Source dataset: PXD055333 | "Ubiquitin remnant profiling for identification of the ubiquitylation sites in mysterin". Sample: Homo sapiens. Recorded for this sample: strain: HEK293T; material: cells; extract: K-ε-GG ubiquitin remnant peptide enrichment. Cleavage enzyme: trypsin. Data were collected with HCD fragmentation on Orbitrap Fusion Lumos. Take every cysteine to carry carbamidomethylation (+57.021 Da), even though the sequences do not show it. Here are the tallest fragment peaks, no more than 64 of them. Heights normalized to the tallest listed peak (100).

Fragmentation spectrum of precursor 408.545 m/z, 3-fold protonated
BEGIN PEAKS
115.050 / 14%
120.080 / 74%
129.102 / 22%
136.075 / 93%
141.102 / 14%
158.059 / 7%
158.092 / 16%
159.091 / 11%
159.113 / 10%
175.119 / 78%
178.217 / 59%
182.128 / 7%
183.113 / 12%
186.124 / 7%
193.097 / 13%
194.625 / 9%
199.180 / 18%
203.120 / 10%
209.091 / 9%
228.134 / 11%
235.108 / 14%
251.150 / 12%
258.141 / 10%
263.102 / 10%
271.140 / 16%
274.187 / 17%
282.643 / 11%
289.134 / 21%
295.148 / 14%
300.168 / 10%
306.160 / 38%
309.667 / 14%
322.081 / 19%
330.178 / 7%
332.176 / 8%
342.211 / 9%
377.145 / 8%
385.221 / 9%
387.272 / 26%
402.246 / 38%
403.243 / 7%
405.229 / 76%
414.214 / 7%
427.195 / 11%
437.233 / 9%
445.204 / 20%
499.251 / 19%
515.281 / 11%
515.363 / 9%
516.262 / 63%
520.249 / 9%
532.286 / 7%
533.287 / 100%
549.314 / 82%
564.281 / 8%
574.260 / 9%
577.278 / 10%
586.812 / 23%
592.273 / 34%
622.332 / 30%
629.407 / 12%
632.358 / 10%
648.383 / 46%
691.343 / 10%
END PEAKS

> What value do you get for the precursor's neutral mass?
It comes to 1222.613 Da, via (m/z − 1.00728) × 3.

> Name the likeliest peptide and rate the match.
1. SK[GG]DFVQVMR [very strong, 99%]

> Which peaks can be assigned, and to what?
120.080 (immonium F), 158.092 (y(1)-17), 175.119 (y(1)), 203.120 (y(3)(2+)), 228.134 (internal VQ), 235.108 (internal DF-28), 263.102 (internal DF), 289.134 (y(2)-17), 306.160 (y(2)), 330.178 (b(2)), 405.229 (y(3)), 427.195 (b(3)-18), 445.204 (b(3)), 516.262 (y(4)-17), 533.287 (y(4)), 564.281 (a(4)), 574.260 (b(4)-18), 592.273 (b(4)), 632.358 (y(5)), 691.343 (b(5))